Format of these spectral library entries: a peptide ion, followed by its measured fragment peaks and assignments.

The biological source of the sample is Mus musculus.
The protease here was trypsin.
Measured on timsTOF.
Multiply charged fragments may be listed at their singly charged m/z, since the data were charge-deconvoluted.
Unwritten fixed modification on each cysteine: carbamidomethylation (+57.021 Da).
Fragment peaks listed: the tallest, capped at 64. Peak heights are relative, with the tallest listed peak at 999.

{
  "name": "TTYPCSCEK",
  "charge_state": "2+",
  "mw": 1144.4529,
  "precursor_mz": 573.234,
  "ms2": [[780.301, 999, "y6"], [136.076, 991, "immonium Y"], [129.102, 456, "y1-H2O"], [84.081, 323, "immonium K-NH3"], [86.097, 306], [130.086, 275, "y1-NH3"], [147.113, 246, "y1"], [943.364, 244, "y7"], [521.263, 222], [175.119, 199], [203.103, 195, "b2"], [185.092, 185, "b2-H2O"], [110.072, 166], [133.043, 164, "immonium C(cam)"], [175.107, 125, "a2"], [671.311, 118], [84.045, 116, "immonium E-H2O"], [683.249, 106, "y5"], [313.187, 106], [157.097, 98], [523.218, 97, "y4"], [101.072, 93], [141.102, 91], [317.218, 88], [143.118, 88], [348.156, 82, "b3-H2O"], [204.134, 82], [520.770, 75], [260.197, 67], [512.748, 59], [102.055, 56, "immonium E"], [186.124, 54], [550.315, 53], [256.165, 53], [115.087, 52], [120.081, 52], [201.087, 52], [242.150, 49], [276.157, 49, "y2"], [331.235, 47], [218.150, 46], [173.129, 46], [143.081, 46], [634.193, 45, "internal PCSCE"], [823.366, 44], [814.430, 43], [262.141, 43], [512.260, 42], [258.091, 41, "internal PC"], [1001.416, 41], [228.135, 41], [201.124, 40], [468.244, 39], [485.252, 39], [314.172, 39], [841.373, 38], [395.192, 38], [761.322, 38], [171.077, 38], [556.304, 37], [258.145, 37, "y2-H2O"], [215.139, 37], [185.165, 37], [226.119, 36]]
}
Probability: 99%

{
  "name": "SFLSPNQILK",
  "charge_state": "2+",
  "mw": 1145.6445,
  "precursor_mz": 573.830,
  "ms2": [[207.113, 999, "a2"], [86.097, 653, "immonium L/I"], [235.108, 481, "b2"], [120.081, 461, "immonium F"], [712.436, 398, "y6"], [799.467, 293, "y7"], [136.076, 270], [912.551, 203, "y8"], [265.118, 143], [129.102, 121, "y1-H2O"], [201.123, 115, "internal LS"], [340.161, 105, "internal PNQ"], [147.113, 81, "y1"], [84.081, 80, "immonium K-NH3"], [143.118, 79], [110.072, 78], [233.165, 72, "internal FL-CO"], [540.278, 68], [173.129, 67, "internal LS-CO"], [293.113, 59], [348.192, 59, "b3"], [453.246, 59, "internal PNQI"], [130.086, 49, "y1-NH3"], [853.457, 48], [87.056, 47, "immonium N"], [84.045, 44, "immonium Q-NH3"], [427.192, 43, "internal SPNQ"], [152.057, 40], [653.363, 37], [101.071, 35, "immonium Q"], [185.165, 35], [548.251, 34], [102.055, 33], [162.091, 33], [175.119, 32], [706.389, 32], [435.223, 31, "b4"], [260.197, 28, "y2"], [243.109, 28, "internal NQ"], [615.384, 28, "y5"], [566.327, 27, "internal PNQIL"], [389.216, 27], [171.113, 27], [536.284, 26], [501.340, 26, "y4"], [213.160, 26], [215.139, 24], [133.043, 23], [261.159, 23, "internal FL"], [187.144, 23], [212.103, 22, "internal PN"], [157.133, 21], [202.086, 21], [373.280, 19, "y3"], [191.118, 18], [199.181, 17], [249.124, 17], [512.284, 17], [226.119, 16], [127.087, 16], [171.149, 16], [197.128, 15], [242.150, 15, "internal QI"], [115.087, 14]]
}
Probability: 99%